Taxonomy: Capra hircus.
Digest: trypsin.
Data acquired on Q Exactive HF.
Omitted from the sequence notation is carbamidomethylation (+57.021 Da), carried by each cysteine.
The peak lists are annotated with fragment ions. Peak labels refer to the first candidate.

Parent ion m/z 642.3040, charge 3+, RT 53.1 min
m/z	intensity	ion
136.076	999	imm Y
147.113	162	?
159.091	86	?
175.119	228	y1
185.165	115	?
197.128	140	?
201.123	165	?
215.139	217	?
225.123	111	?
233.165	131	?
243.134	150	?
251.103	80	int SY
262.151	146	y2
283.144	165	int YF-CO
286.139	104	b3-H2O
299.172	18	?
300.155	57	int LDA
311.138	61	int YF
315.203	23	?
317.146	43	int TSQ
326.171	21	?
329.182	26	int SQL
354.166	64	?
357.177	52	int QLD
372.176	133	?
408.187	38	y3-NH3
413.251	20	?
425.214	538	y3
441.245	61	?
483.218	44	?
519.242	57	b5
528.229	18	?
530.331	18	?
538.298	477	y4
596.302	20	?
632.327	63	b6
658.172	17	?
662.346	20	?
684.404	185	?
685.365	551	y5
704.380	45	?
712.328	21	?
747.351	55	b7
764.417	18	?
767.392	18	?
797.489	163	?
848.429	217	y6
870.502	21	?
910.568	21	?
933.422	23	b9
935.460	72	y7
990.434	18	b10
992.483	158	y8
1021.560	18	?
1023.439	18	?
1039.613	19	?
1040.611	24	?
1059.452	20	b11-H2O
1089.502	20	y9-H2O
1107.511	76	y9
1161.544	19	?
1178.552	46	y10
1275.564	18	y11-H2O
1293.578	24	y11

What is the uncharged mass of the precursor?
1923.890 Da, i.e. (m/z − 1.00728) × 3.

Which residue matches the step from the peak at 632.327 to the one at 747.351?
It works out to 115.024, which fits aspartate (D) (residue mass 115.027).

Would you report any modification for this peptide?
The answer is no.

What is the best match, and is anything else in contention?
  TTTSQLDADGSYFLYSR [confident]

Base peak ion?
The m/z 136.076 peak is imm Y, meaning the immonium ion of tyrosine.